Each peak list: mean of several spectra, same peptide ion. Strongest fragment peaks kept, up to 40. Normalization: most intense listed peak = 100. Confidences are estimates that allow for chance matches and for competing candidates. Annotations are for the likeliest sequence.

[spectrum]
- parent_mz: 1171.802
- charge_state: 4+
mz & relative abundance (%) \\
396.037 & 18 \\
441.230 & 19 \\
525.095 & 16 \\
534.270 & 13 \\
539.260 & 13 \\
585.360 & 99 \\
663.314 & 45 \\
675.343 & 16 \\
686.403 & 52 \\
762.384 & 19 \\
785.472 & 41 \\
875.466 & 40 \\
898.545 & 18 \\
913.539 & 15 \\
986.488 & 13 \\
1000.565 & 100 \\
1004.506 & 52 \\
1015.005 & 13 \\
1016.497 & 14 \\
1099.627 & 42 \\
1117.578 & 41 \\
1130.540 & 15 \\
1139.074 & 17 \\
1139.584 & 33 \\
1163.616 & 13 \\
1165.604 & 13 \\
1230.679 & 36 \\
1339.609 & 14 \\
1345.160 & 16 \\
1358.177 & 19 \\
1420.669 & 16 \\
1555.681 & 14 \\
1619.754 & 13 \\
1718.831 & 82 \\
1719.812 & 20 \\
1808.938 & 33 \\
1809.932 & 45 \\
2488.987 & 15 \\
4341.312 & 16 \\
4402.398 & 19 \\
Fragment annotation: 441.230 is internal TPEL; 585.360 is y5+; 686.403 is y6+; 785.472 is y7+; 913.539 is y8+; 1000.565 is y9+; 1099.627 is y10+; 1139.074 is y21++; 1139.584 is y21++ isotope; 1345.160 is y24++; 1808.938 is y16+; 1809.932 is y16+ isotope
Possible sequences:
* EVVN[Deamidated]TTYN[Deamidated]LWDYGYGAFWPEPGWGAPYYTNAVSQVTPELVK, probability 50%
* EVVNTTYN[Deamidated]LWDYGYGAFWPEPGWGAPYYTN[Deamidated]AVSQVTPELVK, probability 5%
Same sequence; the site is what is uncertain.

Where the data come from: The sample was prepared from Escherichia coli. Spectra were acquired by HCD fragmentation.